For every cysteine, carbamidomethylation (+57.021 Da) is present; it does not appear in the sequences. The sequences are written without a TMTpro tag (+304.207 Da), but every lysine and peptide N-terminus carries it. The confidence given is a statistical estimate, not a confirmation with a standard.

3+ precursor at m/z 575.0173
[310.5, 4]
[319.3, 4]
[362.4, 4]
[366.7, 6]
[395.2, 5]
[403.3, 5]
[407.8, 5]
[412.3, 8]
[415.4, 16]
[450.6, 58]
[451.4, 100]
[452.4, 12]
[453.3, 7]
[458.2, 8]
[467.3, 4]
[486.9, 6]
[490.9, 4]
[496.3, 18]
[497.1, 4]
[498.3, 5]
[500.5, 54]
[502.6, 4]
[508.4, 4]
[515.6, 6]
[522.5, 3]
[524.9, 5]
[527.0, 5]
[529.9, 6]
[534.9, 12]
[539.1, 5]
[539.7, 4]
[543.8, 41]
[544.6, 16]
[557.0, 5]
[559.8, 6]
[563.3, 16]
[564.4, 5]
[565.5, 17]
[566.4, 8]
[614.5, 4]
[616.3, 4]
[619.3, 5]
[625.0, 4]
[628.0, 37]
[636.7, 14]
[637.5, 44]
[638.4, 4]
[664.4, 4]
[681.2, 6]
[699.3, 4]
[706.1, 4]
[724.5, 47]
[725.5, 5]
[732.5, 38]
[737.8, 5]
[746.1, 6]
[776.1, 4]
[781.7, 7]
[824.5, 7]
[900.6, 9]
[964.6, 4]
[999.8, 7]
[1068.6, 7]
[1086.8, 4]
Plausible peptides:
1) SLNLPAVSWK, probability 99%
Calculated mass: 1722.0325 Da | Error: -1.4 ppm | Matched intensity: 67% | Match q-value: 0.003 | Protein's organism: Homo sapiens | Measured neutral mass: 1722.030 Da | Cleavage: one end was not made by the enzyme | Order taken from the database: S1-N3
What each peak is:
m/z 451.4: y1
m/z 450.6: b6^2
m/z 500.5: b7^2
m/z 724.5: y3
m/z 637.5: y2
m/z 543.8: b8^2
m/z 732.5: b4
m/z 628.0: b9-18^2
m/z 496.3: y6^2
m/z 415.4: b5^2
m/z 636.7: b9^2
m/z 534.9: b8-18^2
m/z 452.4: y1 iso1
m/z 900.6: b6
m/z 412.3: y4^2
m/z 999.8: b7
m/z 619.3: b3
m/z 725.5: y3 iso1
m/z 638.4: y2 iso1

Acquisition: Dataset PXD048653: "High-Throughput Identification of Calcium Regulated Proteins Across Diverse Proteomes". The sample derives from Homo sapiens. HEK293T lysate mixed with EGTA, CaCl2, MgCl2 or both, heated 42-62 °C, soluble fraction collected; reduced, alkylated, SP3 cleanup, LysC/trypsin digestion, TMTpro labelling, fractionation; Orbitrap Eclipse LC-MS/MS. For digestion, trypsin was used. Spectra from Orbitrap Eclipse, fragmentation method CID. MS2 resolution: low (0.5 m/z tolerance).